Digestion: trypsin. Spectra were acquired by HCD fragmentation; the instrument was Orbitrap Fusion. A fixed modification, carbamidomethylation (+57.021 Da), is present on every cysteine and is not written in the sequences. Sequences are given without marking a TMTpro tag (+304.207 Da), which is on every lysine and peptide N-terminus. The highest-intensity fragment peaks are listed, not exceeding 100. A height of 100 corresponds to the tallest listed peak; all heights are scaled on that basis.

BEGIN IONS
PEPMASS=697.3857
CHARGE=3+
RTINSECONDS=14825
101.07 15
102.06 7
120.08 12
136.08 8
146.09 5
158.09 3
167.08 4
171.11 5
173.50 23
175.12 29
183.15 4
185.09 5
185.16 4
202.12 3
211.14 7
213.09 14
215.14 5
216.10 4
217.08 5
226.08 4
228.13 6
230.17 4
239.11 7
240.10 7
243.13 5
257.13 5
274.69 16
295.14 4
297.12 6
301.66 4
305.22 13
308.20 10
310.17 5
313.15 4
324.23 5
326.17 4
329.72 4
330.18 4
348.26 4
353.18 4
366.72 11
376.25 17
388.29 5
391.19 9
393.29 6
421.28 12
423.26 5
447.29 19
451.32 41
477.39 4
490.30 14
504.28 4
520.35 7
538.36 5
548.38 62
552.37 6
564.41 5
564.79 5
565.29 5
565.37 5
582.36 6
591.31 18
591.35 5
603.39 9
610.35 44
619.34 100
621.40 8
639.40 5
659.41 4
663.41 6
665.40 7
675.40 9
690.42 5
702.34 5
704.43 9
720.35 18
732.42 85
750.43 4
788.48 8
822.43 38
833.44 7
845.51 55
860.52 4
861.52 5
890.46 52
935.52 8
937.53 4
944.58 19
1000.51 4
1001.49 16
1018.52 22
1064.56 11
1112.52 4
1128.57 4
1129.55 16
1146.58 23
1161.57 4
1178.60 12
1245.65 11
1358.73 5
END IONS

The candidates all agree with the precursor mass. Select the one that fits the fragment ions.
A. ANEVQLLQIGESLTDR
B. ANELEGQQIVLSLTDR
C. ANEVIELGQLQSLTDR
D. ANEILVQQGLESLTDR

Choose D, ANEILVQQGLESLTDR.

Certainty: 0.99
Fragment annotation: 101.07 = immonium Q, 102.06 = immonium E, 158.09 = y1-NH3, 171.11 = GL internal, 175.12 = y1, 215.14 = LT internal, 217.08 = ES internal, 228.13 = VQ internal, 243.13 = EI internal, 257.13 = QQ internal, 305.22 = cleaved tag, 348.26 = a1, 376.25 = b1, 391.19 = y3, 490.30 = b2, 504.28 = y4, 564.79 = y10-H2O++, 565.29 = y10-H2O++ isotope, 591.31 = y5, 619.34 = b3, 702.34 = y6-H2O, 704.43 = a4, 720.35 = y6, 732.42 = b4, 833.44 = y7, 845.51 = b5, 890.46 = y8, 944.58 = b6, 1000.51 = y9-H2O, 1001.49 = y9-NH3, 1018.52 = y9, 1128.57 = y10-H2O, 1129.55 = y10-NH3, 1146.58 = y10, 1245.65 = y11, 1358.73 = y12
Another precursor seems to contribute: AAYPDLENPPLIVTPSQQPK [z=4] - 447.29 = b2, 451.32 = y1, 548.38 = y2, 610.35 = b3, 822.43 = b5, 935.52 = b6, 1064.56 = b7, 1178.60 = b8